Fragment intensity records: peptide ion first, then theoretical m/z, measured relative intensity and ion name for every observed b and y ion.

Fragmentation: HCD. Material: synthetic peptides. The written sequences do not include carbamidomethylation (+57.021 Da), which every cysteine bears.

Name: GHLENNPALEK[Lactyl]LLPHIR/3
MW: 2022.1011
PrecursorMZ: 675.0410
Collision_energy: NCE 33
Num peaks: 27
175.119 41 y1
195.088 28 b2
213.135 6 y3²⁺
261.661 15 y4²⁺
276.132 4 b5²⁺
288.203 8 y2
308.172 5 b3
318.203 3 y5²⁺
333.154 6 b6²⁺
381.680 6 b7²⁺
425.262 6 y3
437.214 8 b4
522.315 100 y4
635.399 35 y5
638.320 4 b11²⁺
665.300 47 b6
748.483 40 y6
833.390 19 b8
946.474 8 b9
948.599 20 y7
1075.517 17 b10
1077.641 30 y8
1190.726 19 y9
1261.763 4 y10
1275.633 10 b11
1358.815 6 y11
1388.717 4 b12

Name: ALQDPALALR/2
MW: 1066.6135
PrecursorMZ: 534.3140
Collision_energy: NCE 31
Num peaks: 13
175.119 38 y1
185.128 22 b2
288.203 15 y2
313.187 2 b3
320.711 13 y6²⁺
359.240 19 y3
378.224 1 y7²⁺
428.214 4 b4
472.324 2 y4
543.361 6 y5
640.414 100 y6
755.441 35 y7
883.500 21 y8

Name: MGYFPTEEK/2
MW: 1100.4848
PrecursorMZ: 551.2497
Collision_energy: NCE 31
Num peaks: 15
147.113 24 y1
189.069 27 b2
276.155 15 y2
302.153 9 y5²⁺
352.133 40 b3
375.687 3 y6²⁺
405.198 14 y3
499.201 2 b4
506.246 17 y4
603.298 100 y5
697.301 1 b6
750.367 33 y6
913.430 9 y7
955.387 1 b8
970.452 50 y8

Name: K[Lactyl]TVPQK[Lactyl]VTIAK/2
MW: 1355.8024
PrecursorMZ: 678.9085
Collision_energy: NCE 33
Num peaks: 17
147.113 11 y1
218.150 9 y2
302.171 24 b2
331.234 2 y3
401.239 18 b3
413.737 1 b6²⁺
430.266 2 y7²⁺
432.282 11 y4
478.792 22 y8²⁺
528.327 4 y9²⁺
531.350 6 y5
626.351 9 b5
731.466 8 y6
859.525 1 y7
956.578 100 y8
1055.646 14 y9
1156.694 6 y10

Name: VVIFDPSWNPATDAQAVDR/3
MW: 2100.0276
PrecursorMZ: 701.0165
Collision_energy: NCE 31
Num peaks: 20
175.119 100 y1
199.144 72 b2
312.228 15 b3
387.691 4 y7²⁺
389.214 17 y3
438.215 6 y8²⁺
460.251 31 y4
522.259 19 y10²⁺
574.324 10 b5
588.310 19 y5
659.347 20 y6
715.837 2 y13²⁺
758.408 11 b7
764.363 2 y14²⁺
774.374 17 y7
946.459 9 y9
1043.512 48 y10
1058.531 4 b9
1157.555 6 y11
1343.634 6 y12

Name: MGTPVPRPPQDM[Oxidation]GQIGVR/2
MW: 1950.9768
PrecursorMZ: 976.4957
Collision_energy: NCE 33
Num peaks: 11
175.119 33 y1
290.117 7 b3
331.209 7 y3
486.238 12 b5
607.303 14 y11²⁺
629.373 8 y6
733.880 7 y13²⁺
739.392 20 b7
776.408 28 y7
1176.583 100 b11
1213.599 10 y11

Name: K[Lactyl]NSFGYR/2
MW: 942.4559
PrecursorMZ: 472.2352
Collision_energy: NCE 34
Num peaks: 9
175.119 44 y1
315.166 22 b2
338.182 8 y2
385.179 6 b6²⁺
395.204 35 y3
402.198 9 b3
542.272 29 y4
629.304 100 y5
743.347 92 y6

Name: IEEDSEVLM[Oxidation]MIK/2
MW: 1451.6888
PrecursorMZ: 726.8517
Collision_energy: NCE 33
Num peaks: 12
147.113 59 y1
243.134 100 b2
260.197 13 y2
372.177 6 b3
391.237 9 y3
538.273 13 y4
651.357 21 y5
750.425 20 y6
879.468 12 y7
966.500 17 y8
1081.527 13 y9
1210.569 27 y10

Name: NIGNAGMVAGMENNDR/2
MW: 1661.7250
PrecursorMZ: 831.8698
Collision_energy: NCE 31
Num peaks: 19
175.119 97 y1
228.134 81 b2
285.156 21 b3
290.146 5 y2
399.199 7 b4
404.189 5 y3
470.236 23 b5
518.232 22 y4
647.274 18 y5
658.298 3 b7
778.315 14 y6
835.336 84 y7
906.373 100 y8
1005.442 66 y9
1136.482 38 y10
1193.504 96 y11
1264.541 43 y12
1378.584 14 y13
1435.605 59 y14

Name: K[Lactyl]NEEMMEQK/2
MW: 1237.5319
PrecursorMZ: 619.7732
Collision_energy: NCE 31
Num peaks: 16
147.113 100 y1
275.171 55 y2
315.166 85 b2
398.172 4 y6²⁺
404.214 47 y3
418.170 8 b6²⁺
444.209 41 b3
535.254 36 y4
573.251 31 b4
666.295 57 y5
704.292 12 b5
795.338 51 y6
835.332 21 b6
924.380 68 y7
964.375 3 b7
1038.423 57 y8

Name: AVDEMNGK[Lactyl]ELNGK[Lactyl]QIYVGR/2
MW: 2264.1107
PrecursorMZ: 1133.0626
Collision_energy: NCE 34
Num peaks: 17
171.113 11 b2
175.119 30 y1
232.140 100 y2
286.140 35 b3
331.209 50 y3
415.182 20 b4
494.272 84 y4
607.356 31 y5
735.415 34 y6
935.531 12 y7
992.552 55 y8
1106.595 70 y9
1219.679 58 y10
1348.722 82 y11
1548.838 14 y12
1605.859 28 y13
1719.902 24 y14

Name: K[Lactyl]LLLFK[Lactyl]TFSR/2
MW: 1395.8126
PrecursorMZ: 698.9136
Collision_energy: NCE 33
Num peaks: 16
175.119 9 y1
262.151 4 y2
314.207 39 b2
355.695 1 y5²⁺
409.219 5 y3
427.292 44 b3
429.229 2 y6²⁺
485.771 1 y7²⁺
510.267 15 y4
540.376 3 b4
687.444 1 b5
710.383 24 y5
857.452 69 y6
970.536 70 y7
1083.620 100 y8
1196.704 18 y9

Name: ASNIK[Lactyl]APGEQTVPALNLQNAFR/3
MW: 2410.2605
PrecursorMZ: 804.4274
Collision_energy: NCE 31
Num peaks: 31
175.119 11 y1
273.119 9 b3
322.187 2 y2
374.709 1 y6²⁺
386.203 6 b4
393.224 1 y3
488.272 1 y8²⁺
507.267 3 y4
572.317 20 y10²⁺
585.293 3 b11²⁺
586.320 22 b5
621.851 3 y11²⁺
635.326 9 y5
657.357 11 b6
672.375 10 y12²⁺
736.404 1 y13²⁺
748.410 7 y6
754.409 1 b7
811.431 1 b8
832.436 1 b16²⁺
862.453 11 y7
940.473 2 b9
975.537 10 y8
1046.574 4 y9
1068.532 1 b10
1143.627 100 y10
1169.580 1 b11
1242.695 4 y11
1268.648 1 b12
1343.743 1 y12
1471.802 1 y13